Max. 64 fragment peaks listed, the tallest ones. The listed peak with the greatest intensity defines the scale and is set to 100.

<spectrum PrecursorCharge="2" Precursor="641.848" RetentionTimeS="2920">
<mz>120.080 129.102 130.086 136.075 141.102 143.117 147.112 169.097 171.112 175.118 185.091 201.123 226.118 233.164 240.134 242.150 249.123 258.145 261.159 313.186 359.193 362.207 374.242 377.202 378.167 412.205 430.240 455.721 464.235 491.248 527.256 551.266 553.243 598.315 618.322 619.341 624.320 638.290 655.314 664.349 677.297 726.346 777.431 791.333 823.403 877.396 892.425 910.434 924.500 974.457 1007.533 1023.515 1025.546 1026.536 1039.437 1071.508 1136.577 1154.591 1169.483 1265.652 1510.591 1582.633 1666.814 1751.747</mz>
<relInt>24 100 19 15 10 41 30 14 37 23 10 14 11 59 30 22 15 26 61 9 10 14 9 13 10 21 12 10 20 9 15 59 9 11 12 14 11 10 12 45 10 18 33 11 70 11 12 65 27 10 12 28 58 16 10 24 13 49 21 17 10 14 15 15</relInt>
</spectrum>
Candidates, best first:
1. KETFLISSTEK	0.99
Modified residues: none
Molecular formula: C57H95N13O20
Theoretical neutral mass: 1281.6816 Da
Explained intensity: 42%
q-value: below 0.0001
Protein match: Serpin domain-containing protein (g.38630, A0A1B6G556)
Measured neutral mass: 1281.681 Da
Annotation:
Imm-F 120.080
y1-H2O 129.102
y1-NH3 130.086
y1 147.112
b2-H2O 240.134
b2 258.145
b3 359.193
int(TFL) 362.207
y3 377.202
int(ETF) 378.167
y4 464.235
int(ETFL) 491.248
y5 551.266
b5 619.341
y6 664.349
y7 777.431
y8 924.500
b9 1007.533
y9 1025.546
b10 1136.577
y10 1154.591
Apparently also in the isolation window: LFISPAQGDAHK [z=2] - b2 261.159, b3 374.242, y5 527.256, y6 655.314, y7 726.346, y8 823.403, y9 910.434, y10 1023.515

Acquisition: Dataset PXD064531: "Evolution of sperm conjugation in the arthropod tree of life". Experimental condition: organism: Cuerna striata; material: spermatostyles (pooled from several males); extract: SDS-PAGE gel slice, in-gel tryptic digest; fraction: gel slice 2. Proteolytic enzyme: trypsin. Recorded on Orbitrap Fusion Lumos.